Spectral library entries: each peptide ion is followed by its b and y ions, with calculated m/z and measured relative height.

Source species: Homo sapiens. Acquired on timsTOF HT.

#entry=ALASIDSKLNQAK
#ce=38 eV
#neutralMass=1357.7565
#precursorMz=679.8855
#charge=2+
#M/Z  Height  assignment
256.1656  674  b_3
343.1976  836  b_4
456.2816  429  b_5
460.2514  880  y_4
571.3086  999  b_6
573.3355  888  y_5
658.3406  740  b_7
701.4304  511  y_6
788.4625  459  y_7
899.5197  621  b_9
903.4894  533  y_8
1013.5626  407  b_10
1016.5735  414  y_9
1103.6055  207  y_10
1174.6426  400  y_11

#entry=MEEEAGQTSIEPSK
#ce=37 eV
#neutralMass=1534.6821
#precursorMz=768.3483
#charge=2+
#M/Z  Height  assignment
331.1976  381  y_3
390.1329  999  b_3
590.2126  150  b_5
647.2341  217  b_6
946.4840  299  y_9
1017.5211  179  y_10

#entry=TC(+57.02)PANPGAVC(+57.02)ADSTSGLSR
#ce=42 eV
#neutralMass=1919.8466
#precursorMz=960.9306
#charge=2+
#M/Z  Height  assignment
262.1510  658  y_2
430.1755  606  b_4
519.2885  948  y_5
544.2184  999  b_5
641.2712  854  b_6
769.3298  401  b_8
822.3952  504  y_8
1053.4629  213  y_10
1152.5314  427  y_11
1377.6427  675  y_14

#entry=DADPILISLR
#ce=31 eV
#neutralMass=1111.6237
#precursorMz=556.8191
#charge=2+
#M/Z  Height  assignment
375.2350  999  y_3
399.1510  465  b_4
488.3191  698  y_4
601.4032  577  y_5
625.3192  474  b_6
714.4872  482  y_6
738.4033  672  b_7
811.5400  818  y_7
926.5670  792  y_8

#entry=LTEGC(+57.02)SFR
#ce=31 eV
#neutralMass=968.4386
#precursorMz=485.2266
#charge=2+
#M/Z  Height  assignment
322.1874  350  y_2
344.1816  386  b_3
401.2031  161  b_4
409.2194  209  y_3
569.2501  204  y_4
626.2715  999  y_5
755.3141  674  y_6
856.3618  292  y_7

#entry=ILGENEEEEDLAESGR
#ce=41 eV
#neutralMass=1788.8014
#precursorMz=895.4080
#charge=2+
#M/Z  Height  assignment
319.1725  177  y_3
448.2150  144  y_4
519.2521  452  y_5
632.3362  177  y_6
656.3250  999  b_6
747.3632  197  y_7
876.4058  288  y_8
1005.4484  275  y_9
1134.4910  243  y_10
1158.4797  214  b_10
1263.5336  193  y_11
1563.6405  210  y_14

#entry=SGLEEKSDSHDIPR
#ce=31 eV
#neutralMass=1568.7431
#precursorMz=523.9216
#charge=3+
#M/Z  Height  assignment
258.1448  954  b_3
272.1717  558  y_2
319.1745  999  y_5++
362.6905  809  y_6++
385.2558  357  y_3
463.7199  301  y_8++
500.2827  569  y_4
516.2300  619  b_5
527.7675  642  y_9++
592.2888  569  y_10++
637.3416  352  y_5
656.8101  720  y_11++
713.3521  469  y_12++
724.3737  134  y_6
741.8628  547  y_13++
839.4006  597  y_7
846.3840  246  b_8
926.4326  246  y_8
933.4160  502  b_9
1054.5276  486  y_9
1185.5018  190  b_11

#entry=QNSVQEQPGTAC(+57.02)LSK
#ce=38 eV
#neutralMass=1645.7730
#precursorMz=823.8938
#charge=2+
#M/Z  Height  assignment
330.1408  384  b_3
429.2092  448  b_4
507.2596  376  y_4
686.3104  264  b_6
814.3690  416  b_7
833.4186  999  y_8
911.4218  807  b_8
961.4772  767  y_9
1090.5198  583  y_10
1140.5280  392  b_11
1218.5784  192  y_11
1317.6467  280  y_12

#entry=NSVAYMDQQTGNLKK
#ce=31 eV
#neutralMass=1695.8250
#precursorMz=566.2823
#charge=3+
#M/Z  Height  assignment
301.1506  469  b_3
372.1878  515  b_4
388.2918  651  y_3
458.7642  923  y_8++
516.2776  462  y_9++
559.3562  666  y_5
581.7979  726  y_10++
660.4039  711  y_6
663.3295  318  y_11++
698.8481  999  y_12++
748.3823  681  y_13++
781.3185  379  b_7
916.5211  583  y_8
1031.5480  447  y_9
1162.5885  318  y_10
1325.6519  272  y_11

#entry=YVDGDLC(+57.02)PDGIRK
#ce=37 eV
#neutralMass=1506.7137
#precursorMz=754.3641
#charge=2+
#M/Z  Height  assignment
473.3195  999  y_4
550.2144  666  b_5
663.2985  411  b_6
685.3992  617  y_6
823.3291  617  b_7
845.4298  431  y_7
958.5139  696  y_8
1035.4088  823  b_9
1092.4303  578  b_10
1130.5623  392  y_10
1245.5892  431  y_11

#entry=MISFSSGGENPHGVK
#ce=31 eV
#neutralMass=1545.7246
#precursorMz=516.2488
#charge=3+
#M/Z  Height  assignment
303.2027  292  y_3
332.1638  684  b_3
440.2616  446  y_4
537.3143  792  y_5
710.3178  815  b_7
780.3999  415  y_7
837.4213  999  y_8
894.4428  292  y_9
981.4749  177  y_10
1068.5068  500  y_11

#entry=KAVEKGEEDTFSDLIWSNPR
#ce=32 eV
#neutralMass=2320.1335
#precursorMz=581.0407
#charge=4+
#M/Z  Height  assignment
386.2146  628  y_3
473.2467  592  y_4
544.2669  999  b_10++
659.3260  707  y_5
718.8306  477  b_13++
742.4094  787  b_7
871.4520  495  b_8

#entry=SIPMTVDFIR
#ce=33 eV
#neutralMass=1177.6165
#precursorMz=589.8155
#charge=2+
#M/Z  Height  assignment
429.2166  999  b_4
435.2714  423  y_3
550.2984  934  y_4
649.3668  858  y_5
750.4145  652  y_6
881.4550  391  y_7
978.5077  945  y_8

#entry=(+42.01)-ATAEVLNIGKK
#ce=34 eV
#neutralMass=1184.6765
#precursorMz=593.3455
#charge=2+
#M/Z  Height  assignment
215.1026  915  b_2
275.2078  387  y_2
332.2292  711  y_3
415.1823  183  b_4
445.3133  612  y_4
514.2507  586  b_5
559.3562  335  y_5
627.3348  601  b_6
672.4403  999  y_6
741.3777  638  b_7
771.5087  356  y_7
854.4618  282  b_8
900.5513  439  y_8
971.5884  183  y_9
1072.6361  419  y_10